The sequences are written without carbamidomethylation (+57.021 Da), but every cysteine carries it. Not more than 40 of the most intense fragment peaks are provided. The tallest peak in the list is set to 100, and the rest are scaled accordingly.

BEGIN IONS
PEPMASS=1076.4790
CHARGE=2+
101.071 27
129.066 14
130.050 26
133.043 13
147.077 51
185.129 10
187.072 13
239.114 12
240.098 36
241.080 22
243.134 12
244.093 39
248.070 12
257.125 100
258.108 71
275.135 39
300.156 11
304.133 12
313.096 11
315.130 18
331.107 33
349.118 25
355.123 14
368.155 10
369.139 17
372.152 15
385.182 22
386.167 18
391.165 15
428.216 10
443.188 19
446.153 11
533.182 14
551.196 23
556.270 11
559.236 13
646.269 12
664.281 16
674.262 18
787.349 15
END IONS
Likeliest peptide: CSTMAILDAGDSDILADQQQ (prob. 0.90)
Modified residues: only the fixed ones
Elemental formula: C86H142N24O36S2
Calculated monoisotopic mass: 2150.9460 Da
Precursor mass error: -1.2 ppm
Intensity explained: 77%
Cleavages seen: 6 of 19
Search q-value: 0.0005
Protein match: Large ribosomal subunit protein eL30 (rpl-30, Q7S7F1)
Protein positions: 90-109
Species: Neurospora crassa
Order taken from the database: C1-S2, M4-A5, L7-Q18
Peak identities: 147.08 y1; 275.14 y2; 248.07 b2; 349.12 b3; 551.20 b5; 664.28 b6; 129.07 y1-H2O; 130.05 y1-NH3; 257.13 y2-H2O; 258.11 y2-NH3; 385.18 y3-H2O; 386.17 y3-NH3; 331.11 b3-H2O; 533.18 b5-H2O; 646.27 b6-H2O; 133.04 a1; 185.13 int AI; 187.07 int DA; 244.09 int DQ; 300.16 int LDA; 304.13 int TMA; 315.13 int ADQ; 372.15 int DQQ; 391.17 int STMA; 428.22 int LADQ; 443.19 int ADQQ; 101.07 imm(Q)

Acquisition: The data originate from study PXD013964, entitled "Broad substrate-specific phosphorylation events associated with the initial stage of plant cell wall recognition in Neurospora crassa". The sample was taken from Neurospora crassa. Protease for the digest: trypsin. The spectra were recorded on Q Exactive.